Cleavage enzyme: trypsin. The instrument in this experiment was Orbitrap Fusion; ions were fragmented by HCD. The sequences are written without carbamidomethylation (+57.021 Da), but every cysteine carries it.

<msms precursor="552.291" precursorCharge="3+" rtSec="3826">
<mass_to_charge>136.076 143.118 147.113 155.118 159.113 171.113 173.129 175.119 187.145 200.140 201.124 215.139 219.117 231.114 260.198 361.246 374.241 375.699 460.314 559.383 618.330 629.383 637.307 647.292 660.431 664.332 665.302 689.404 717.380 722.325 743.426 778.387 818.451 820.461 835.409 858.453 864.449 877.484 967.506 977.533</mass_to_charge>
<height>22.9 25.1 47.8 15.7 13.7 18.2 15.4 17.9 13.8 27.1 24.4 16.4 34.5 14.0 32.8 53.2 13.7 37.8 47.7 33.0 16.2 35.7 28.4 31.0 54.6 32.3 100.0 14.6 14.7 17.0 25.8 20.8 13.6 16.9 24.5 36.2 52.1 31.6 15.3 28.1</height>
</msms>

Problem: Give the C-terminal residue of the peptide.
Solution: Lysine, K.

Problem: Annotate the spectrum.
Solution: [(143.118, "a2"), (147.113, "y1"), (171.113, "b2"), (173.129, "int(TV-CO)"), (187.145, "int(TL-CO)"), (200.140, "a3"), (201.124, "int(TV)"), (215.139, "int(TL)"), (260.198, "y2"), (361.246, "y3"), (460.314, "y4"), (559.383, "y5"), (637.307, "a8"), (647.292, "b8-H2O"), (660.431, "y6"), (665.302, "b8"), (778.387, "b9"), (820.461, "y7"), (835.409, "b10"), (877.484, "y8")]

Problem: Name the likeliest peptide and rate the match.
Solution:
1. IGGHGEGGLGCTVVTLK (very high, 99%)

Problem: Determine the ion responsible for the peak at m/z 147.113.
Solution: Identity of m/z 147.113: y1 - the last residue (K), charge 1+.

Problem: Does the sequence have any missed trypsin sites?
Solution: It has none.

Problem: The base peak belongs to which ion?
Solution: That's b8 at m/z 665.302, in other words the first 8 residues (IGGHGEGG), charge 1+.

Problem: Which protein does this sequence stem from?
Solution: Endonuclease MutS2 (mutS2, Q8RIK8), residues 762 to 778.